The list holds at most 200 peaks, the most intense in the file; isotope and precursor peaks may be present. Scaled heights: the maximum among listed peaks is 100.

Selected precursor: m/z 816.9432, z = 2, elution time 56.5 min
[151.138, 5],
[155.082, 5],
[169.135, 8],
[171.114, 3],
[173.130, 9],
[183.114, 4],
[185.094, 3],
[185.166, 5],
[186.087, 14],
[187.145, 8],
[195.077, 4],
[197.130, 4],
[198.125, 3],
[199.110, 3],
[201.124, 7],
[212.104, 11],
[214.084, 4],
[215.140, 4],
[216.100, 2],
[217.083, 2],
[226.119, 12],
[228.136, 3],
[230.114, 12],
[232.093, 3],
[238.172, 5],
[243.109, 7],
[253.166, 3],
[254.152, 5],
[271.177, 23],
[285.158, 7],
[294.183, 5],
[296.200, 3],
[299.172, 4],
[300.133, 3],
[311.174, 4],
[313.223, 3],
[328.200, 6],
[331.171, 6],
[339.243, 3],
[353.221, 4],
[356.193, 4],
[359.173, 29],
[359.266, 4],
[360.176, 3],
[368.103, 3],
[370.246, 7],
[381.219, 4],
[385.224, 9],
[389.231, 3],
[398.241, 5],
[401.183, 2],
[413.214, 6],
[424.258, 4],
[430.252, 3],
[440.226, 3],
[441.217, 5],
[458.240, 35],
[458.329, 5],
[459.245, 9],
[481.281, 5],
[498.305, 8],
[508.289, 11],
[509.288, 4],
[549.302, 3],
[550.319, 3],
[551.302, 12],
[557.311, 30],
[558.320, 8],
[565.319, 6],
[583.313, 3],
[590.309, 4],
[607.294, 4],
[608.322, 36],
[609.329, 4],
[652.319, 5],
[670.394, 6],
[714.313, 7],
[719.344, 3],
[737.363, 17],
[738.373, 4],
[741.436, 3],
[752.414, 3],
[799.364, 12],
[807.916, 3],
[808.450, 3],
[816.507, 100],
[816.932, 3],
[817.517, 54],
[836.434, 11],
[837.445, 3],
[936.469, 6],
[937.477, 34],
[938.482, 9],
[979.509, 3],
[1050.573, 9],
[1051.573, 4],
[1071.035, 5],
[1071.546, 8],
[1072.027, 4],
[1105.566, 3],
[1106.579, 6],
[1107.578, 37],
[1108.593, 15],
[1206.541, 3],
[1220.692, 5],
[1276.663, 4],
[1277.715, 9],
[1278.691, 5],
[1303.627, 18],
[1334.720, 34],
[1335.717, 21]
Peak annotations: 151.138 = y1; 186.087 = b3; 228.136 = internal GIG; 238.172 = y2; 271.177 = a4; 285.158 = internal GIGG; 299.172 = b4; 328.200 = a5; 356.193 = b5; 413.214 = b6; 508.289 = b7-H2O; 509.288 = b7-H2O iso1; 551.302 = y5; 565.319 = b8-H2O; 583.313 = b8; 590.309 = y6-H2O; 608.322 = y6; 609.329 = y6 iso1; 719.344 = y7-H2O; 737.363 = y7; 836.434 = y8; 937.477 = y9; 938.482 = y9 iso1; 1050.573 = y10; 1051.573 = y10 iso1; 1107.578 = y11; 1334.720 = y14; 1335.717 = y14 iso1
Likeliest peptide: GAGIGGLGITVEGPSESK[+4.0251] [0.99]
PTMs: a SILAC label on K18
Molecular formula: C69H113[2H]4N19O26
Explained intensity: 34%
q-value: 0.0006
Order not fixed by the main ion series: G1-G3, P14-E16

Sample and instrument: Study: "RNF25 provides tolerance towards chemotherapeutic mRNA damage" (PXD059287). Sampled organism(s): Homo sapiens. Digest: trypsin. Fragmentation was carried out by HCD, with Q Exactive Plus as the instrument.